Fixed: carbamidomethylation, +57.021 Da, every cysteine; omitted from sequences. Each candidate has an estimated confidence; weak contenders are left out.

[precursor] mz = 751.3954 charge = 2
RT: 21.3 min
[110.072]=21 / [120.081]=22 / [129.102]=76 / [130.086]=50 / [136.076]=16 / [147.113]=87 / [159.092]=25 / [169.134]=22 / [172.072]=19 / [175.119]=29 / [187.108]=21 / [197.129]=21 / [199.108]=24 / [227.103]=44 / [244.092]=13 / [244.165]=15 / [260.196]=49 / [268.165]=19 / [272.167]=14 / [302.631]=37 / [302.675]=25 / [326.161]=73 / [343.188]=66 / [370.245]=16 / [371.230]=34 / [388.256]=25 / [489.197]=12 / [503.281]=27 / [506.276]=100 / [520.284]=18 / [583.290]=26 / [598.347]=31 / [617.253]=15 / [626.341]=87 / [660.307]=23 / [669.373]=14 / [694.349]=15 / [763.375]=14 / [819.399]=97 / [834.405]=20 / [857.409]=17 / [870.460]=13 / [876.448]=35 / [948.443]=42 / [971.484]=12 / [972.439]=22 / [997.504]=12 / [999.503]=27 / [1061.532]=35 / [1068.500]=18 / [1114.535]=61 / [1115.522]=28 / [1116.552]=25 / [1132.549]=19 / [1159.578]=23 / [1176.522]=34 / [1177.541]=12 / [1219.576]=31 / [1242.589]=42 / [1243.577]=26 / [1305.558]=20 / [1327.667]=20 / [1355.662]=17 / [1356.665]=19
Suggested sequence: WRPSVPFEDQLK
P(correct): 99%
Other contenders: n/a
Mods: none | Chemical formula: C70H104N18O19 | Calculated monoisotopic mass: 1500.7725 Da | Share of listed intensity explained: 46% | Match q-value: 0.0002 | Organism: Brachypodium distachyon | Residues whose order the peaks leave open: W1-R2, P3-V5, P6-F7
Peak assignments:
mz,ion
147.113,y1
626.341,b5
129.102,y1-H2O
326.161,b2-NH3
343.188,b2
1114.535,b9
130.086,y1-NH3
260.196,y2
1242.589,b10
876.448,y7
371.230,y3-NH3
598.347,a5
999.503,b8
503.281,y4
159.092,Imm-W
388.256,y3
120.081,Imm-F
1356.665,b11 isotope
1355.662,b11
370.245,y3-H2O
617.253,PFEDQ internal
870.460,b7
489.197,PFED internal

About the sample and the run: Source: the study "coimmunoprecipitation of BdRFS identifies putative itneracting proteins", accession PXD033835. Sampled organism(s): Brachypodium distachyon. The sample: material: leaf; health: healthy; extract: co-immunoprecipitation eluate, in-gel trypsin digest. Enzyme: trypsin. Instrument: Q Exactive HF; fragmentation: HCD.